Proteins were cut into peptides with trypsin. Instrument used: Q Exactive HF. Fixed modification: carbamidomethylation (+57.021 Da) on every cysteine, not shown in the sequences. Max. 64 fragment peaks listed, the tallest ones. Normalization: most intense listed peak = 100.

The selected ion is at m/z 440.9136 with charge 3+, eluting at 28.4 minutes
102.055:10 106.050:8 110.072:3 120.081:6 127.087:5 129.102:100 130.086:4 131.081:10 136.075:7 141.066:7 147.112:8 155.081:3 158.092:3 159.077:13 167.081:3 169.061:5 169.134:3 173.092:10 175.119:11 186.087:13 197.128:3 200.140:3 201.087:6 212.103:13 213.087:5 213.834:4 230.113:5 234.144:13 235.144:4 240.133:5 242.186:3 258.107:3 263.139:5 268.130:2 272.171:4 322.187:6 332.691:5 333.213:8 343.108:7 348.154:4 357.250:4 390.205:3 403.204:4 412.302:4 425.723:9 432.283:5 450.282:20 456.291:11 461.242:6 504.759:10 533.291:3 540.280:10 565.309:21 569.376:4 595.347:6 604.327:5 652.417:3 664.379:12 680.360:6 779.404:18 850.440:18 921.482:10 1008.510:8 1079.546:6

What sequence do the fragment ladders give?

The precursor's neutral mass is 1319.719 Da, given m/z 440.9136 and charge 3+.

We read the y series from the C-terminus, starting from water plus a proton (19.018):
y1 175.119: +156.101 = R
y2 322.187: +147.068 = F
y3 450.282: +128.095 = K
y4 565.309: +115.027 = D
y5 664.379: +99.070 = V
y6 779.404: +115.025 = D
y7 850.440: +71.036 = A
y8 921.482: +71.042 = A
y9 1008.510: +87.028 = S
y10 1079.546: +71.036 = A
Mass difference, last y ion to MH+: 241.18 = tentatively K + L/I, order unknown

Sequence with mass gaps: <gap 241.18>ASAADVDKFR.

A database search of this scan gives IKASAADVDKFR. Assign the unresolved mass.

241.18 Da is IK, whose residues add up to 241.179.
Whole peptide: calculated 1319.720 Da, measured 1319.719.

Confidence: 99%
Identified fragments:
175.12 y1
322.19 y2
450.28 y3
565.31 y4
664.38 y5
332.69 y5^2+
779.40 y6
390.21 y6^2+
850.44 y7
425.72 y7^2+
921.48 y8
461.24 y8^2+
1008.51 y9
504.76 y9^2+
1079.55 y10
540.28 y10^2+
604.33 y11^2+
242.19 b2
158.09 y1-NH3
212.10 ASA-H2O internal
230.11 ASA internal
258.11 AAD internal
120.08 immonium F